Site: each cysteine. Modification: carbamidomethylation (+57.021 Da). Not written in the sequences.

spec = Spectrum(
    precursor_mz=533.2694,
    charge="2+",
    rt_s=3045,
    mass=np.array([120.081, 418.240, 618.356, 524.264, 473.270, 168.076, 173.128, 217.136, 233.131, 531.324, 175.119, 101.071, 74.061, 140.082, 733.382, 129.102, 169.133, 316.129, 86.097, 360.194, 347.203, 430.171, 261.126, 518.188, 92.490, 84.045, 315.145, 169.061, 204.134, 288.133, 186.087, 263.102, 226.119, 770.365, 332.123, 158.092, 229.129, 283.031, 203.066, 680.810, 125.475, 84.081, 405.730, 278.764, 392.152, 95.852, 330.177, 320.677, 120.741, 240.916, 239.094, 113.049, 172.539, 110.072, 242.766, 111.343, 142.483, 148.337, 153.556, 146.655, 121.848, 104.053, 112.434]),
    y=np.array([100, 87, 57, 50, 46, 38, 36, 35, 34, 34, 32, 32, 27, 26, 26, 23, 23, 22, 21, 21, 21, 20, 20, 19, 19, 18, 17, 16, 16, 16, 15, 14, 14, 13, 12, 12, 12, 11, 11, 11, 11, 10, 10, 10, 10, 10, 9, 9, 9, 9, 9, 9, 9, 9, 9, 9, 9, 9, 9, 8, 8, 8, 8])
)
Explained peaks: 120.081 is F immonium; 418.240 is y4; 618.356 is y6; 524.264 is prec-H2O 2+; 168.076 is b2-H2O; 531.324 is y5; 175.119 is y1; 101.071 is a1; 74.061 is T immonium; 733.382 is y7; 316.129 is b3-NH3; 86.097 is L/I immonium; 347.203 is y3; 430.171 is b4-H2O; 518.188 is b5-NH3; 84.045 is Q-NH3 immonium; 315.145 is b3-H2O; 169.061 is b2-NH3; 186.087 is b2; 263.102 is int FD; 158.092 is a2; 229.129 is y2-NH3; 203.066 is int DS; 330.177 is y3-NH3
Top hit: QGFDSLATAR (prob. 0.99)
PTMs: none
Molecular formula: C45H72N14O16
Theoretical neutral mass: 1064.5251 Da
Precursor error: -0.8 ppm
Matched intensity: 55%
Order taken from the database: Q1-G2, T8-A9

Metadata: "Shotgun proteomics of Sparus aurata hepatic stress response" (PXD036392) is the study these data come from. The sample under study is from Sparus aurata. The peptides result from digestion with trypsin. These spectra were measured on Q Exactive.